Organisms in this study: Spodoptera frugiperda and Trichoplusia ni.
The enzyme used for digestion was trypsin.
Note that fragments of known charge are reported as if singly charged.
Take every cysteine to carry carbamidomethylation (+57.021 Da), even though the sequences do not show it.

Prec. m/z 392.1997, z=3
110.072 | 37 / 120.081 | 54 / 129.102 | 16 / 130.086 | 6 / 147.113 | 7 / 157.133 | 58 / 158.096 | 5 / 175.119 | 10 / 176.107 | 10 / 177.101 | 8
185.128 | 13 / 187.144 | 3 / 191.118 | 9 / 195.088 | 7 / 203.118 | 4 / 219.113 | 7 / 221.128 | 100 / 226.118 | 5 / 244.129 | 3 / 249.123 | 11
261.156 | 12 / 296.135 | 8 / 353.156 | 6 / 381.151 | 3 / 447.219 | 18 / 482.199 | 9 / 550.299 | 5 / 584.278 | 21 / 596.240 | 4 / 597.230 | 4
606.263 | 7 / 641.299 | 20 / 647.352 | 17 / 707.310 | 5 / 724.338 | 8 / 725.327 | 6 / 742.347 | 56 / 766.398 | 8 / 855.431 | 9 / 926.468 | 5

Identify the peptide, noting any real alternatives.
TFAITGHGENK
Confidence in the match: confident

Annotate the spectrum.
immonium H at 110.07; immonium F at 120.08; y1-H2O at 129.10; y1-NH3 at 130.09; y1 at 147.11; internal AI-CO at 157.13; internal AI at 185.13; internal FA-CO at 191.12; internal GH at 195.09; internal FA at 219.11; a2 at 221.13; y2-NH3 at 244.13; b2 at 249.12; y2 at 261.16; internal TGH at 296.14; internal TGHG at 353.16; internal GHGE at 381.15; y4 at 447.22; y5 at 584.28; y6 at 641.30; y7-H2O at 724.34; y7-NH3 at 725.33; y7 at 742.35; y8 at 855.43; y9 at 926.47